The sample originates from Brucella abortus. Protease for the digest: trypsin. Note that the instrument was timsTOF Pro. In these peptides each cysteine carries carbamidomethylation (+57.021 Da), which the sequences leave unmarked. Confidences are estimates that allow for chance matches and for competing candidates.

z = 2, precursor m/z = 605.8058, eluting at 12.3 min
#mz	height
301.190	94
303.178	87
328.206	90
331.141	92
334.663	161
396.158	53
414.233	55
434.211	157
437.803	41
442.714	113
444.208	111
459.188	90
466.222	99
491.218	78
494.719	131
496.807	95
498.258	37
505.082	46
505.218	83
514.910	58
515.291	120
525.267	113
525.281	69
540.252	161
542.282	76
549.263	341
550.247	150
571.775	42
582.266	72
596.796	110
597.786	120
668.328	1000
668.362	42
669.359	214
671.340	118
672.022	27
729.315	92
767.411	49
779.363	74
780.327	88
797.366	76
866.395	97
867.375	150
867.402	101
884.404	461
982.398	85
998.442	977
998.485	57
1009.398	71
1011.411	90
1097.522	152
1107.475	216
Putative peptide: LVNSEPHMQR (near certain)
Precursor mass error: +3.8 ppm
Bond coverage: 7 of 9
Protein match: Probable branched-chain-amino-acid aminotransferase (BruAb2_0299, Q579F2)
Taxon: Brucella abortus
Order not fixed by the main ion series: P6-H7, Q9-R10
Identified fragments:
y2: 303.178
y5^2+: 334.663
b4: 414.233
y3: 434.211
y7^2+: 442.714
y8-NH3^2+: 491.218
b5-H2O: 525.267
y9-H2O^2+: 540.252
y9^2+: 549.263
p-H2O^2+: 596.796
y5: 668.328
y6-H2O: 779.363
y6: 797.366
y7-H2O: 866.395
y7-NH3: 867.375
y7-H2O M+1: 867.402
y7: 884.404
y8: 998.442
y9: 1097.522